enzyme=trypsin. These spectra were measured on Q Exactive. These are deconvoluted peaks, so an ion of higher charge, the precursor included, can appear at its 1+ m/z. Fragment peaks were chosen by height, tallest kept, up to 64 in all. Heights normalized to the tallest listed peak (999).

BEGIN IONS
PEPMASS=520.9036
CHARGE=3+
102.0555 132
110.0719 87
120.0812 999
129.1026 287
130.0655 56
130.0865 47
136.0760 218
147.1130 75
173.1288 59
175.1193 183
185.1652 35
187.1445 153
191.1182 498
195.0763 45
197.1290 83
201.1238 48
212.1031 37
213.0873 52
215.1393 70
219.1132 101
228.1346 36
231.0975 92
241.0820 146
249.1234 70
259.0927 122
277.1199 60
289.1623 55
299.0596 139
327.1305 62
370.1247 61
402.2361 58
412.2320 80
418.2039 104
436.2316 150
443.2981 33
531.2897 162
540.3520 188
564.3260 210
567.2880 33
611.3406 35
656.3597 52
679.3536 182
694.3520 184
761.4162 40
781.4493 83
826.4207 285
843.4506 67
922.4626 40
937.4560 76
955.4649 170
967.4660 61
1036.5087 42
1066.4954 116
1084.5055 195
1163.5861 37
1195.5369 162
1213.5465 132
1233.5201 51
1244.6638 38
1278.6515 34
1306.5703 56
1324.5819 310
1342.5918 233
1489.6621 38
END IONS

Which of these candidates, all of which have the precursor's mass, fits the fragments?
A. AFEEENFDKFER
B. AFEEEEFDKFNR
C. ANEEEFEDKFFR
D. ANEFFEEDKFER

The answer is B.

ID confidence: 99%
What each peak is:
| m/z | ion |
|---|---|
| 102.0555 | imm E |
| 120.0812 | imm F |
| 175.1193 | y1 |
| 191.1182 | a2 |
| 219.1132 | b2 |
| 231.0975 | internal-EE-CO |
| 241.0820 | internal-EE-H2O |
| 249.1234 | internal-FE-CO |
| 259.0927 | internal-EE |
| 277.1199 | internal-FE |
| 289.1623 | y2 |
| 436.2316 | y3 |
| 564.3260 | y4 |
| 679.3536 | y5 |
| 826.4207 | y6 |
| 937.4560 | y7-H2O |
| 955.4649 | y7 |
| 1066.4954 | y8-H2O |
| 1084.5055 | y8 |
| 1195.5369 | y9-H2O |
| 1213.5465 | y9 |
| 1324.5819 | y10-H2O |
| 1342.5918 | y10 |
| 1489.6621 | y11 |